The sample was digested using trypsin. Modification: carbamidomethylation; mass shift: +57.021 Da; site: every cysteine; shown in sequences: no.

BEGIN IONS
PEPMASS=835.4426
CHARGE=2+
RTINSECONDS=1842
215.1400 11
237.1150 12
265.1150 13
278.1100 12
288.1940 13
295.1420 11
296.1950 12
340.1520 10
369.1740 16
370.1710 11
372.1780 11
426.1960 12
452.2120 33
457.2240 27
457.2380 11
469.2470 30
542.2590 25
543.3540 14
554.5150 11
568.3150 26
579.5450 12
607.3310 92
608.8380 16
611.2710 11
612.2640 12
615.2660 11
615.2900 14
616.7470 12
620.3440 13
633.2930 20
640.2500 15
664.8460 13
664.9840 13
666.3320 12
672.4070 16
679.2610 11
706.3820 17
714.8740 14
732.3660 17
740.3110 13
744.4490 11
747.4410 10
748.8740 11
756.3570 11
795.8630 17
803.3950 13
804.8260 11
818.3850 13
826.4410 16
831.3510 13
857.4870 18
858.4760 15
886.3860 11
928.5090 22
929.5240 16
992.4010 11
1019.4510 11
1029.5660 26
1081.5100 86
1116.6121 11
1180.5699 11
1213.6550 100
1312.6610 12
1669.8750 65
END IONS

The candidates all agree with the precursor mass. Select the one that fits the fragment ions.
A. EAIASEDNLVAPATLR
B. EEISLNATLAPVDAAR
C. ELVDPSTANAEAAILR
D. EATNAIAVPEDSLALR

C
Matched ions (b and y): 0 for A, 1 for B, 10 for C and 0 for D.

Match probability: 99%
Explained peaks: 543.3540 (y5); 672.4070 (y6); 857.4870 (y8); 928.5090 (y9); 1029.5660 (y10); 1116.6121 (y11); 1213.6550 (y12); 607.3310 (y12 2+); 664.8460 (y13 2+); 457.2240 (b4); 1180.5699 (b12-H2O); 215.1400 (a2); 826.4410 (precursor-H2O 2+); 1669.8750 (precursor); 542.2590 (internal-PSTANA)